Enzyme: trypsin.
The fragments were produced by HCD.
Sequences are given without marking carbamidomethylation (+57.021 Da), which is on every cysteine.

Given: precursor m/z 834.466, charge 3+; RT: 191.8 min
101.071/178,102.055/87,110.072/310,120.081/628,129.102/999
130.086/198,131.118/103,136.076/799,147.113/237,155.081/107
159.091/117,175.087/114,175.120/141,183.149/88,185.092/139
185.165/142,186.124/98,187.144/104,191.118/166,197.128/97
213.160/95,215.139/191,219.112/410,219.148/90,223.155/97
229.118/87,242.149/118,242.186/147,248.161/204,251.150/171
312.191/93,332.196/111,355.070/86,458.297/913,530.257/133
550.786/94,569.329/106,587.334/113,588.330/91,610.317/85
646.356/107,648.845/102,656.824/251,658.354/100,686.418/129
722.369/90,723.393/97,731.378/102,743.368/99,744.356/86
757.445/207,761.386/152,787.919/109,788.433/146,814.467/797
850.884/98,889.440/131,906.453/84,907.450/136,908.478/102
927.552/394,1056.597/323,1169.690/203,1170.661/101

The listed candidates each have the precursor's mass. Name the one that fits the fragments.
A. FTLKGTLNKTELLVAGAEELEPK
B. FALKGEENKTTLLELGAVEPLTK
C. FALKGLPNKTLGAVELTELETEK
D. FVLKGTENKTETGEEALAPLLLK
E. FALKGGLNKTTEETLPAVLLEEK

Answer: B (FALKGEENKTTLLELGAVEPLTK). Matched b and y ions by option: 1 for A, 17 for B, 3 for C, 2 for D and 3 for E.

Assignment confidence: 99%
Ions assigned:
y1 147.113
y2 248.161
y4 458.297
y5 587.334
y6 686.418
y7 757.445
y8 814.467
y9 927.552
y10 1056.597
y11 1169.690
b2 219.112
b3 332.196
b6 646.356
b8 889.440
b11 2+ 610.317
b13 2+ 723.393
b14 2+ 787.919
y1-H2O 129.102
y1-NH3 130.086
y5-H2O 569.329
b10-H2O 2+ 550.786
b12-NH3 2+ 658.354
a2 191.118
int KG 186.124
int TL-CO 187.144
int TL-H2O 197.128
int TL 215.139
int VE 229.118
int LGA 242.149
int LK 242.186
int PLT 312.191
immonium E 102.055
immonium F 120.081